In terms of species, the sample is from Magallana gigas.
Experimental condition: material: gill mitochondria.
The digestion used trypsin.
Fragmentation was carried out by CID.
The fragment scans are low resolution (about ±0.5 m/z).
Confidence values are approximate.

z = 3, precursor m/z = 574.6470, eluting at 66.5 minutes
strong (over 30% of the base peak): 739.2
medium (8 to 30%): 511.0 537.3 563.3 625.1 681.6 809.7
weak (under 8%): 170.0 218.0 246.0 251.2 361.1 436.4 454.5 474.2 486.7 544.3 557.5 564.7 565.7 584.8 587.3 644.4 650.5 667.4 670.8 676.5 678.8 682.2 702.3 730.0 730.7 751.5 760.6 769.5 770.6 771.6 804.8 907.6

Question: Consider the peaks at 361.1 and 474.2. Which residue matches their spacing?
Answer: The residue mass of leucine or isoleucine (L/I) is 113.1, which matches the gap of 113.1.

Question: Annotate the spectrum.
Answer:
- a2, 218.0
- b3, 361.1
- b4, 474.2
- y9++, 511.0
- b5, 587.3
- y11++, 625.1
- y12++, 681.6
- b6, 702.3
- y13++ or b13++, 739.2
- y7, 770.6
- y7 13C, 771.6

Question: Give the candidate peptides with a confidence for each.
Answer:
1. NMDLLDIHPIQSVVK	almost certain, 99%

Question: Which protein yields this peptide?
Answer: Phosphonoacetaldehyde hydrolase (A0A8W8LAN9), residues 180 to 194; number of other genes with the same peptide: 3.

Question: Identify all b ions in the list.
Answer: b3, b4, b5 and b6.

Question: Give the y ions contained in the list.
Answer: y7, y9, y11 and y12.